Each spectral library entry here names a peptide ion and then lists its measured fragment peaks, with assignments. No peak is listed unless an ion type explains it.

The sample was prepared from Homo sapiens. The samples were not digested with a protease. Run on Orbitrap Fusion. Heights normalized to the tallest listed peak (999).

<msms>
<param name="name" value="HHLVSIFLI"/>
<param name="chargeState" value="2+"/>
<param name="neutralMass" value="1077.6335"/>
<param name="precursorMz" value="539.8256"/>
<x>110.071 120.081 132.102 245.186 275.126 370.199 487.278 556.300 574.310 659.400 669.384 687.395 806.468 834.463</x>
<relInt>339 999 295 185 478 178 270 496 281 169 714 572 226 568</relInt>
<assignment>"immonium H" "immonium F" "y1" "y2" "b2" "b3-H2O" "b4" "b5-H2O" "b5" "a6" "b6-H2O" "b6" "a7" "b7"</assignment>
</msms>
Certainty: confident, 99%

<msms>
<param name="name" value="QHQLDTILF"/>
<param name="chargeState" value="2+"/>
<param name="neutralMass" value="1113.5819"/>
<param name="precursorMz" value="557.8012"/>
<x>120.081 166.087 266.125 279.171 377.157 394.184 490.242 604.284 605.269 705.332 723.343 818.417 836.426</x>
<relInt>539 999 157 178 204 128 122 121 194 241 355 308 244</relInt>
<assignment>"immonium F" "y1" "b2" "y2" "b3-NH3" "b3" "b4-NH3" "b5-H2O" "b5-NH3" "b6-H2O" "b6" "b7-H2O" "b7"</assignment>
</msms>
Certainty: confident, 99%

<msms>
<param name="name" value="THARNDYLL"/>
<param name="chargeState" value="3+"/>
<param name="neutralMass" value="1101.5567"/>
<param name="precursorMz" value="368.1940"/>
<x>110.071 132.102 136.076 211.119 239.114 310.151 457.216 678.297 695.323 830.390 858.383</x>
<relInt>107 121 189 51 149 38 458 40 999 45 44</relInt>
<assignment>"immonium H" "y1" "immonium Y" "a2" "b2" "b3" "ARND internal" "b6-NH3" "b6" "a7" "b7"</assignment>
</msms>
Certainty: confident, 99%